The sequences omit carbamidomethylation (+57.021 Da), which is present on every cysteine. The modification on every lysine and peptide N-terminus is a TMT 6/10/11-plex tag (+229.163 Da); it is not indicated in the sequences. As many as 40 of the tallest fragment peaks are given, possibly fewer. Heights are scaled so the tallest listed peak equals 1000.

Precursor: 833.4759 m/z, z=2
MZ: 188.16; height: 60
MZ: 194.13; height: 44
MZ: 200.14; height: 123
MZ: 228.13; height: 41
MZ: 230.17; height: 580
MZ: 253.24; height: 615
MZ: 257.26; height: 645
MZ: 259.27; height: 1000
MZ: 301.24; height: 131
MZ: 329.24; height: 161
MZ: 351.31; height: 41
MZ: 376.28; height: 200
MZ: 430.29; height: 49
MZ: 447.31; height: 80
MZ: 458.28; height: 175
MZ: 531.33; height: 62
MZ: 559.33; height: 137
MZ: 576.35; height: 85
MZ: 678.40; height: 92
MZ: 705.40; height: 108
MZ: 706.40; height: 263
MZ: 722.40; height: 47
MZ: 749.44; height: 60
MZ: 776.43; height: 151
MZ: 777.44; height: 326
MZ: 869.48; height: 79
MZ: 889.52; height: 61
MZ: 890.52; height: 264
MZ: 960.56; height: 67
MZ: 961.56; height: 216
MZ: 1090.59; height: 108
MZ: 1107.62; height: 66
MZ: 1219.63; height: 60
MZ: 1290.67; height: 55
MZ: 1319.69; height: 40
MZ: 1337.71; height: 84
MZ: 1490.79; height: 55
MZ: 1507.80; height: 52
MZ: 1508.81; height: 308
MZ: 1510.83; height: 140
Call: VETFALAEEAK
Conf.: very high, 99%
Not ruled out: none found
Modifications: only the fixed ones | Elemental formula: C70[13C]8H126N14[15N]2O23 | Monoisotopic mass: 1664.9391 Da | Share of listed intensity explained: 53% | Cleavages seen: 10 of 10 | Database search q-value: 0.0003 | Precursor neutral mass: 1664.937 Da
Assignments:
MZ: 188.16; height: 60; label: none
MZ: 194.13; height: 44; label: none
MZ: 200.14; height: 123; label: none
MZ: 228.13; height: 41; label: none
MZ: 230.17; height: 580; label: tag ion
MZ: 253.24; height: 615; label: none
MZ: 257.26; height: 645; label: none
MZ: 259.27; height: 1000; label: none
MZ: 301.24; height: 131; label: a1
MZ: 329.24; height: 161; label: b1
MZ: 351.31; height: 41; label: none
MZ: 376.28; height: 200; label: y1
MZ: 430.29; height: 49; label: a2
MZ: 447.31; height: 80; label: y2
MZ: 458.28; height: 175; label: b2
MZ: 531.33; height: 62; label: a3
MZ: 559.33; height: 137; label: b3
MZ: 576.35; height: 85; label: y3
MZ: 678.40; height: 92; label: a4
MZ: 705.40; height: 108; label: y4
MZ: 706.40; height: 263; label: b4
MZ: 722.40; height: 47; label: none
MZ: 749.44; height: 60; label: a5
MZ: 776.43; height: 151; label: y5
MZ: 777.44; height: 326; label: b5
MZ: 869.48; height: 79; label: none
MZ: 889.52; height: 61; label: y6
MZ: 890.52; height: 264; label: b6
MZ: 960.56; height: 67; label: y7
MZ: 961.56; height: 216; label: b7
MZ: 1090.59; height: 108; label: b8
MZ: 1107.62; height: 66; label: y8
MZ: 1219.63; height: 60; label: b9
MZ: 1290.67; height: 55; label: b10
MZ: 1319.69; height: 40; label: y10-18
MZ: 1337.71; height: 84; label: y10
MZ: 1490.79; height: 55; label: none
MZ: 1507.80; height: 52; label: none
MZ: 1508.81; height: 308; label: none
MZ: 1510.83; height: 140; label: none

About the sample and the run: Origin (species): Mytilus galloprovincialis. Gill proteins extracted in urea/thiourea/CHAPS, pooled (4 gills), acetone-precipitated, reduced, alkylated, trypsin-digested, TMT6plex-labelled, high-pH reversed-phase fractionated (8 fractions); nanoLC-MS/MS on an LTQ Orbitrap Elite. Sample details: run type: fraction series; material: gills; mixed conditions: control, solvent control (acetone) and TDCPP 10 µg/L at 7 and 28 days; extract: high pH reversed-phase peptide fraction; fraction: fraction 4. enzyme=trypsin. The spectra were recorded on LTQ Orbitrap Elite.